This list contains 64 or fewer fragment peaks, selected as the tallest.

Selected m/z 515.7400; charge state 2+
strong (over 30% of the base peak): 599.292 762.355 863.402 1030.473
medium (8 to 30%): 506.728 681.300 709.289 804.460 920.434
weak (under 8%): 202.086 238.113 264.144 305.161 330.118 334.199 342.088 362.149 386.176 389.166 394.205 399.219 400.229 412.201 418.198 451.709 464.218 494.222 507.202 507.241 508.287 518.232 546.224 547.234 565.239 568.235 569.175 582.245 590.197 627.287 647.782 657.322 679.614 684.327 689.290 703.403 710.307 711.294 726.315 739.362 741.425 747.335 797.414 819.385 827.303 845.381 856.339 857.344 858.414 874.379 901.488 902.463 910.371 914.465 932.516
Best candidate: unknown
Measured neutral mass: 1029.465 Da

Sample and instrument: The sample under study is from Mus musculus. The sample: material: sperm from caudal epididymis; time: 8 weeks old; multiplexed genotypes: Tmem232 knockout and wild type. The proteins underwent trypsin digestion. The peptides were measured on timsTOF Pro. The peak lists were processed by MaxQuant, which moves fragments of known charge to their 1+ m/z.